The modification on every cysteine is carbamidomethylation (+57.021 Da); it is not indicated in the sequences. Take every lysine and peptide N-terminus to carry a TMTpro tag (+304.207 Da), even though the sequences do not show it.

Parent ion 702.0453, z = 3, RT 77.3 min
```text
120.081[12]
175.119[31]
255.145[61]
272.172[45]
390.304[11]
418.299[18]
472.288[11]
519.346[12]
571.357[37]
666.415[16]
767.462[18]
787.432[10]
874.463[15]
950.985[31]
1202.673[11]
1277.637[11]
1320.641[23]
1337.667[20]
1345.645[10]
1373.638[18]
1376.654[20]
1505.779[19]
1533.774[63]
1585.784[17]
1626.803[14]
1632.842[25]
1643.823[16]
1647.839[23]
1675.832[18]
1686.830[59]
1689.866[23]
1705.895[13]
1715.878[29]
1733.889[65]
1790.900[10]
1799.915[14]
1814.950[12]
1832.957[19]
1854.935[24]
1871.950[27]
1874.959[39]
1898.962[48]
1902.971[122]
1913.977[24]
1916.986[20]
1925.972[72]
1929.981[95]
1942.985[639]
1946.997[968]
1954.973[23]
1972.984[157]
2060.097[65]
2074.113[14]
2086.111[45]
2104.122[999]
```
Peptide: unknown

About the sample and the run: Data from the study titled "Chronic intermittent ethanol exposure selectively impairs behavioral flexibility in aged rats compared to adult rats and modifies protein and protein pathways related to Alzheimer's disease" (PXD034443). Species sampled: Rattus norvegicus. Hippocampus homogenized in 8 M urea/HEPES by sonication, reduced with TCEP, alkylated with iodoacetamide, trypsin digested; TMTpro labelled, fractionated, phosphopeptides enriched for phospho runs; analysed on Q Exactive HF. The sample: material: hippocampus; time: aged (70 weeks old at start); tmt mix: ethanol gavage and water gavage rats; fraction: 9. The protease used was trypsin. Mass spectrometer used: Q Exactive HF.